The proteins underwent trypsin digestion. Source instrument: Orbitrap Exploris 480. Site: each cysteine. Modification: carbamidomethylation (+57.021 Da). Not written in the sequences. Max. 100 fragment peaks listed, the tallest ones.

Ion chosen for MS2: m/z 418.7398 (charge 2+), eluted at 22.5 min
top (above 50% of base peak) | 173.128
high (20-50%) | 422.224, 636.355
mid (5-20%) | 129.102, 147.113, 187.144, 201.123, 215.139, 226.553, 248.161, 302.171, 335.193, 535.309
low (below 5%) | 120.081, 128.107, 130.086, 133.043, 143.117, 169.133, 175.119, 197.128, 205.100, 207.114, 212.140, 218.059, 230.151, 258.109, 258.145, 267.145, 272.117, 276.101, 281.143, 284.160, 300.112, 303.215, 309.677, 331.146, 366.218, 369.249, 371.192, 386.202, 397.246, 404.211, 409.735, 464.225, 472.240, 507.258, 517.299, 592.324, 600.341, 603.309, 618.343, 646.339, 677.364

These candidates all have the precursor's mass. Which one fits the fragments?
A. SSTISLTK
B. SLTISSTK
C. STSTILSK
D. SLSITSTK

Option: B; peptide: SLTISSTK. Per candidate, the matched b and y ions number 2 for A, 8 for B, 1 for C and 5 for D.

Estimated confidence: firm, 99%
Peak annotations: 147.113 [y1]; 248.161 [y2]; 335.193 [y3]; 422.224 [y4]; 535.309 [y5]; 636.355 [y6]; 201.123 [b2]; 302.171 [b3]; 129.102 [y1-H2O]; 130.086 [y1-NH3]; 230.151 [y2-H2O]; 404.211 [y4-H2O]; 517.299 [y5-H2O]; 618.343 [y6-H2O]; 309.677 [y6-H2O++]; 366.218 [y7-H2O++]; 284.160 [b3-H2O]; 397.246 [b4-H2O]; 173.128 [a2]; 409.735 [p-H2O++]; 187.144 [internal LT-CO]; 197.128 [internal LT-H2O]; 215.139 [internal LT]